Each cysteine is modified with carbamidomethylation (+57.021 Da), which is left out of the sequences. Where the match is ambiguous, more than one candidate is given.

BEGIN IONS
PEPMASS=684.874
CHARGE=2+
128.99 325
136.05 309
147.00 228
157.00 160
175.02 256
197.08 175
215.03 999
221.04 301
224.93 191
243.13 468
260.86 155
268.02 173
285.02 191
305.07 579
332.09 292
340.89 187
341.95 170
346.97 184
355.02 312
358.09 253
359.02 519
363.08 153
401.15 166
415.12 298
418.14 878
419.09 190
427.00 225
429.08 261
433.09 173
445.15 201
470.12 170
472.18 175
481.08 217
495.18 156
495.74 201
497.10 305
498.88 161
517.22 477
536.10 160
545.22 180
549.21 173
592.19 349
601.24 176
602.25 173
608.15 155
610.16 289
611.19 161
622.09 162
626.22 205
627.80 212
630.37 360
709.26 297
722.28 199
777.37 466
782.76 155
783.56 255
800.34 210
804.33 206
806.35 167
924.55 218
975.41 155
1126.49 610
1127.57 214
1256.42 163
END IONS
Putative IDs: {"IEDSFFLVIGTK": 0.99}
Formula: C65H101N13O19 | Intensity explained: 44% | Bond coverage: 9 of 11 | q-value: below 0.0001 | Protein match: Light-independent protochlorophyllide reductase subunit N (chlN, Q115L3) | Species: Trichodesmium erythraeum | Observed mass: 1367.733 Da | Residues the ladder does not order: I1-E2, G10-T11
Ion assignments: 215.03 (a(2)) | 418.14 (y(4)) | 1126.49 (y(10)) | 305.07 (y(3)) | 517.22 (y(5)) | 243.13 (b(2)) | 777.37 (y(7)) | 630.37 (y(6)) | 592.19 (b(5)) | 128.99 (y(1)-18) | 358.09 (b(3)) | 147.00 (y(1)) | 427.00 (b(4)-18) | 924.55 (y(8)) | 1127.57 (y(10) isotope) | 445.15 (b(4)) | 224.93 (b(2)-18) | 419.09 (y(4) isotope) | 401.15 (y(4)-17)

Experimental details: The sample material stems from Trichodesmium erythraeum IMS101. Conditions of this sample: strain: IMS101. Protease: trypsin. Instrument for these spectra: Orbitrap Fusion. Fragment masses are of low resolution, good to about 0.5 m/z.